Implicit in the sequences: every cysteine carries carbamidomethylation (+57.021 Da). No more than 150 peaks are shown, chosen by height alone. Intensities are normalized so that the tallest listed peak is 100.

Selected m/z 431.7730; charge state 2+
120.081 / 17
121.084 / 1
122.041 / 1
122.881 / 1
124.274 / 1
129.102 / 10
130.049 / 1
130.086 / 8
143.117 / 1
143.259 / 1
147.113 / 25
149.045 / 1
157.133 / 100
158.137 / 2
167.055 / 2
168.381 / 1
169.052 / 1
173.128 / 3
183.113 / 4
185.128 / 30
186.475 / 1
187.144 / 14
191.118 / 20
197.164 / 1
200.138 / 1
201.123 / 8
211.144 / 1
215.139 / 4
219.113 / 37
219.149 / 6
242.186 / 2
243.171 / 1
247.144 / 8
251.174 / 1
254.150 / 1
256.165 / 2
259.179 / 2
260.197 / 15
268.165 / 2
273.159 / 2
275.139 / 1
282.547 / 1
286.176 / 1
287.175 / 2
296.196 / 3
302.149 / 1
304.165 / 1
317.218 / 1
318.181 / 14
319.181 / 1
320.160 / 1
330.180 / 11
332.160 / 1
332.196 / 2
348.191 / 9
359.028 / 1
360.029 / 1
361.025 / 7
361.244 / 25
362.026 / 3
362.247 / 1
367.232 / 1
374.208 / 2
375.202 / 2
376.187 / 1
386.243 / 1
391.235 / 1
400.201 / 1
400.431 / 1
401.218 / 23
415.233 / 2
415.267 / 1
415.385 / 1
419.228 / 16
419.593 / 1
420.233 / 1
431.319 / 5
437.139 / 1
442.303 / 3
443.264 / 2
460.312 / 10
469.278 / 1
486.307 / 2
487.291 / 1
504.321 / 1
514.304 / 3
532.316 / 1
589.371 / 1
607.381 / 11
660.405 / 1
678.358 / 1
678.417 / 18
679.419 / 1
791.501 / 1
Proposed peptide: ALAFVTIK (99%)
Calculated mass: 861.5324 Da
Precursor mass error: -1.1 ppm
Matched intensity: 84%
Bonds covered: 7 of 7
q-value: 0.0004
Precursor neutral mass: 861.531 Da
Assigned peaks: {"120.081": "immonium F", "121.084": "immonium F 13C", "129.102": "y1-H2O+", "130.086": "y1-NH3+", "147.113": "y1+", "157.133": "a2+", "158.137": "a2+ 13C", "173.128": "VT-CO internal", "183.113": "VT-H2O internal", "185.128": "b2+", "187.144": "TI-CO internal", "191.118": "AF-CO internal", "201.123": "VT internal", "215.139": "TI internal", "219.113": "AF internal", "219.149": "FV-CO internal", "242.186": "y2-H2O+", "243.171": "y2-NH3+", "247.144": "FV internal", "256.165": "b3+", "260.197": "y2+", "318.181": "AFV internal", "319.181": "AFV internal 13C", "330.180": "FVT-H2O internal", "332.196": "LAF internal", "348.191": "FVT internal", "361.244": "y3+", "362.247": "y3+ 13C", "419.228": "AFVT internal", "420.233": "AFVT internal 13C", "442.303": "y4-H2O+", "460.312": "y4+", "589.371": "y5-H2O+", "607.381": "y5+", "660.405": "y6-H2O+", "678.417": "y6+", "679.419": "y6+ 13C", "791.501": "y7+"}

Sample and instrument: Digestion of the proteins employed trypsin. Source instrument: Orbitrap Fusion.